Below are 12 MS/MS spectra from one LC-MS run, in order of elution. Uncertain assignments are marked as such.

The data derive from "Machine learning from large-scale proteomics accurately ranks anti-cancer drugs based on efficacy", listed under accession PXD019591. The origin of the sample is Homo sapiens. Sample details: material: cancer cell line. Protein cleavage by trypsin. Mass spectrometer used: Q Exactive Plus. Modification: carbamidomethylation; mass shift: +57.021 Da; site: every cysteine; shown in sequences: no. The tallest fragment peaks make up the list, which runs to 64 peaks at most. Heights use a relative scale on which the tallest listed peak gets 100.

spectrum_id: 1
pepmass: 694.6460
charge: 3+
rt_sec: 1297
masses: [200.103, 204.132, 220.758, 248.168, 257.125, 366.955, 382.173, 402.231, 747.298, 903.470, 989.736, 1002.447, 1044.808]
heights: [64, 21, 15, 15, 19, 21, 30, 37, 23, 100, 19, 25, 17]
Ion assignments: [(204.132, "y2+"), (402.231, "y4+"), (382.173, "b4-NH3+")]
Proposed peptide: AAQQAASSSGQGQQAQT[Phospho]PTGK
Estimated confidence: 0.55
Other candidates: none

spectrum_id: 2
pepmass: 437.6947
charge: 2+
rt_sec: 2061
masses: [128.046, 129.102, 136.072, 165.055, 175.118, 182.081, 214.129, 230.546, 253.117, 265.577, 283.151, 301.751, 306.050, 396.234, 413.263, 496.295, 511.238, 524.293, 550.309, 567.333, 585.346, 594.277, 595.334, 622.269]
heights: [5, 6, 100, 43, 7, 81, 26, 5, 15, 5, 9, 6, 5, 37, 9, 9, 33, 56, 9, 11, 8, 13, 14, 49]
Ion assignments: none made
Proposed peptide: unknown

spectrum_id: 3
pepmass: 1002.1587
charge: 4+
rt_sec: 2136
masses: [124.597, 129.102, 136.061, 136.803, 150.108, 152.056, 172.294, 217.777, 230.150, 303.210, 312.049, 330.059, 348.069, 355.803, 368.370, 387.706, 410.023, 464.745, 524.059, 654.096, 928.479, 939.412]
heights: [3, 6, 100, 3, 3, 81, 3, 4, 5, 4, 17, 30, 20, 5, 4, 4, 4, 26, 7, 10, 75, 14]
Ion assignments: [(387.706, "y8++"), (928.479, "y10+"), (464.745, "y10++")]
Proposed peptide: YVTKPNS[Phospho]DDEDDGDEKEDDEEDKDDVPGPSTGGSLR
Estimated confidence: 0.25
Other candidates: Y[Phospho]VTKPNSDDEDDGDEKEDDEEDKDDVPGPSTGGSLR - 0.20; YVT[Phospho]KPNSDDEDDGDEKEDDEEDKDDVPGPSTGGSLR - 0.15
Localization is not certain.

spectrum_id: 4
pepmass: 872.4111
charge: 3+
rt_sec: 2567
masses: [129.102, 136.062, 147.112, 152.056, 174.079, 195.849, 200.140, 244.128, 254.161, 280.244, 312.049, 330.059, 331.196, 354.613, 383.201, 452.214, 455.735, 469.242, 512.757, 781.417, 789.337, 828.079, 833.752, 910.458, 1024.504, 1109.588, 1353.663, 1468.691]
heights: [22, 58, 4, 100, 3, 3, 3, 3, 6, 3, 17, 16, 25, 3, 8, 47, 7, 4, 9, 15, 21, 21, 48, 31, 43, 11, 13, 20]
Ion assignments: [(147.112, "y1+"), (331.196, "y3+"), (254.161, "b2+"), (383.201, "b3+"), (781.417, "b7+"), (910.458, "b8+"), (455.735, "b8++"), (1024.504, "b9+"), (512.757, "b9++"), (1353.663, "b12+"), (1468.691, "b13+"), (129.102, "y1-H2O+"), (244.128, "y5-H3PO4++")]
Proposed peptide: RPEPSTLENITDDKYATVSS[Phospho]PSK
Estimated confidence: 0.55
Other candidates: RPEPSTLENITDDKYATVS[Phospho]SPSK - 0.15; RPEPSTLENITDDKY[Phospho]ATVSSPSK - 0.10; RPEPSTLENITDDKYAT[Phospho]VSSPSK - 0.05
Localization is not certain.

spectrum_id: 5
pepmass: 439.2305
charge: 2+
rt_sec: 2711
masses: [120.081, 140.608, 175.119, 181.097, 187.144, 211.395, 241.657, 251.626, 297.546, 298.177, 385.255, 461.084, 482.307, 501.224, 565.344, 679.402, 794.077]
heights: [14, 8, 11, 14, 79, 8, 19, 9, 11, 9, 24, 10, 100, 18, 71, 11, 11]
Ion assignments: [(175.119, "y1+"), (385.255, "y3+"), (482.307, "y4+"), (241.657, "y4++"), (565.344, "y5-H3PO4+"), (298.177, "b3-H3PO4+"), (187.144, "a2+")]
Proposed peptide: TLT[Phospho]PPLR
Estimated confidence: 0.85
Other candidates: T[Phospho]LTPPLR - 0.05
Localization is not certain.

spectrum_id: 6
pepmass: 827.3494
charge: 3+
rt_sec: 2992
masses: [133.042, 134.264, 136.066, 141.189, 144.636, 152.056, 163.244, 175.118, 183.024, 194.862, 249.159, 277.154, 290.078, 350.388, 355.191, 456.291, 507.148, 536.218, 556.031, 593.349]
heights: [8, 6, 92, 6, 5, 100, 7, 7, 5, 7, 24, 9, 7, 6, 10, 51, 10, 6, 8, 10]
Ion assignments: [(175.118, "y1+"), (456.291, "y4+"), (593.349, "y5+"), (277.154, "b2+"), (249.159, "a2+"), (133.042, "imm C(cam)")]
Proposed peptide: YLCEGTES[Phospho]PYQT[Phospho]GQLHPAIR
Estimated confidence: 0.20
Other candidates: YLCEGTES[Phospho]PY[Phospho]QTGQLHPAIR - 0.20; YLCEGT[Phospho]ES[Phospho]PYQTGQLHPAIR - 0.10
Localization is not certain.

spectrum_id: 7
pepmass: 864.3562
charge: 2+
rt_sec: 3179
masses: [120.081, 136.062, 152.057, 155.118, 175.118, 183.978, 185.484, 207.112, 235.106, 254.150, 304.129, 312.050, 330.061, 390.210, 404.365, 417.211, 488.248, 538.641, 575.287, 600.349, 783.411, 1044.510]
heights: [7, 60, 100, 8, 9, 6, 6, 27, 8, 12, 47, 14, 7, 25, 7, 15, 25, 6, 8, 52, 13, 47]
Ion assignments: [(175.118, "y1+"), (390.210, "y3+"), (600.349, "y5+"), (235.106, "b2+"), (783.411, "y7-H3PO4+"), (1044.510, "y10-H3PO4+"), (304.129, "b3-H3PO4+"), (417.211, "b4-H3PO4+"), (488.248, "b5-H3PO4+"), (575.287, "b6-H3PO4+"), (207.112, "a2+"), (120.081, "imm F")]
Proposed peptide: SFS[Phospho]LASSSNS[Phospho]PISQR
Estimated confidence: 0.85
Other candidates: S[Phospho]FSLASSSNS[Phospho]PISQR - 0.10
Localization is not certain.

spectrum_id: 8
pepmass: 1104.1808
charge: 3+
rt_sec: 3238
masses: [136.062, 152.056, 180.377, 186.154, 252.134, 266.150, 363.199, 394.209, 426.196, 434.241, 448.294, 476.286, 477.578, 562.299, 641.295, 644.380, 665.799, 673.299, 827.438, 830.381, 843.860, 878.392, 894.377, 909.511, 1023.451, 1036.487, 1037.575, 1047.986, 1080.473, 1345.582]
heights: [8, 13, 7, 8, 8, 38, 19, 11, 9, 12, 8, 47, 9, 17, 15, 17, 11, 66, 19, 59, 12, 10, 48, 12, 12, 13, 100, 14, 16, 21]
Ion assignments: [(894.377, "y7+"), (1345.582, "y11+"), (673.299, "y11++"), (394.209, "b5+"), (562.299, "b7+"), (827.438, "b10+"), (1037.575, "b12+"), (830.381, "y7-CH4SO+"), (641.295, "y11-CH4SO++"), (252.134, "GPP internal"), (266.150, "PPA internal"), (363.199, "PPAP internal"), (434.241, "PPAPA internal"), (476.286, "PPAPI internal")]
Proposed peptide: AGPPAPAPPAPIPPPAPSQSS[Phospho]PPEQPQSM[Oxidation]EMR
Estimated confidence: 0.35
Other candidates: AGPPAPAPPAPIPPPAPSQS[Phospho]SPPEQPQSM[Oxidation]EMR - 0.10; AGPPAPAPPAPIPPPAPS[Phospho]QSSPPEQPQSM[Oxidation]EMR - 0.10; AGPPAPAPPAPIPPPAPS[Phospho]QSSPPEQPQSMEM[Oxidation]R - 0.05
Localization is not certain.

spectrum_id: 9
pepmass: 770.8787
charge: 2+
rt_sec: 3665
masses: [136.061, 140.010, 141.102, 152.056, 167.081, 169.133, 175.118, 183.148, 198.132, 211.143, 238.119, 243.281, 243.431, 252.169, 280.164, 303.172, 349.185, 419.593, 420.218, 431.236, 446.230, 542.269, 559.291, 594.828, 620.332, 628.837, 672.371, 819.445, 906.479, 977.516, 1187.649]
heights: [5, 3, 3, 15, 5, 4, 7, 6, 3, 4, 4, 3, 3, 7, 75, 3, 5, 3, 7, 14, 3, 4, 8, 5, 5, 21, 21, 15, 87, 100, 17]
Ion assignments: [(175.118, "y1+"), (303.172, "y2+"), (431.236, "y3+"), (559.291, "y4+"), (672.371, "y5+"), (819.445, "y6+"), (906.479, "y7+"), (977.516, "y8+"), (1187.649, "y10+"), (542.269, "y4-NH3+"), (628.837, "y11-H3PO4++"), (183.148, "PL-CO internal"), (211.143, "PL internal")]
Proposed peptide: VSS[Phospho]PLASFLQQQR
Estimated confidence: 0.95
Other candidates: none

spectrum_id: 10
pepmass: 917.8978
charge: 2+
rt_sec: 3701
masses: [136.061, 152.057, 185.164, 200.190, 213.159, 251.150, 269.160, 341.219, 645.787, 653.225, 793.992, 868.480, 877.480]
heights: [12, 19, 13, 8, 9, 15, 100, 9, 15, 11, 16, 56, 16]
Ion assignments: [(269.160, "y2+"), (213.159, "b2+"), (251.150, "y2-H2O+"), (645.787, "y11-H3PO4++"), (185.164, "a2+")]
Proposed peptide: LVSFHDDS[Phospho]DEDLLHI
Estimated confidence: 0.40
Other candidates: LVS[Phospho]FHDDSDEDLLHI - 0.15
Localization is not certain.

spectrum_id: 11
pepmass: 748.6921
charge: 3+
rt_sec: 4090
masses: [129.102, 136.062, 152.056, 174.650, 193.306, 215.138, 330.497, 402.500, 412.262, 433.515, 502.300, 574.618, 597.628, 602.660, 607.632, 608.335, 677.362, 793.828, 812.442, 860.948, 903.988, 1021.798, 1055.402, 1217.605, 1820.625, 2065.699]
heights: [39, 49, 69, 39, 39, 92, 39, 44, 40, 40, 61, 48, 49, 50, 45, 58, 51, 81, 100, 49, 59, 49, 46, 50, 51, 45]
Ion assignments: none made
Proposed peptide: unassigned

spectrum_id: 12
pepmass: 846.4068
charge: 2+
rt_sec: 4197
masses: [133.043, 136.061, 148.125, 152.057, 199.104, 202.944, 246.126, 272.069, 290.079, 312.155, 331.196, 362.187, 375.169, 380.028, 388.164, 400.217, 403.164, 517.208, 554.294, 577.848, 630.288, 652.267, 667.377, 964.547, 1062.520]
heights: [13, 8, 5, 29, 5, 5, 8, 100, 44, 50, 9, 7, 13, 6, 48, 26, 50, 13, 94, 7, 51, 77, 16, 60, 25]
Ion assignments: [(331.196, "y3+"), (652.267, "y6+"), (1062.520, "y10+"), (290.079, "b2+"), (403.164, "b3+"), (517.208, "b4+"), (630.288, "b5+"), (400.217, "y4-H3PO4+"), (554.294, "y6-H3PO4+"), (667.377, "y7-H3PO4+"), (964.547, "y10-H3PO4+"), (272.069, "b2-H2O+"), (375.169, "a3+"), (388.164, "CIN internal"), (133.043, "imm C(cam)")]
Proposed peptide: [Acetyl]-SCINLPTVLPGS[Phospho]PSK
Estimated confidence: 0.95
Other candidates: [Acetyl]-SCINLPTVLPGSPS[Phospho]K - 0.05
Localization is not certain.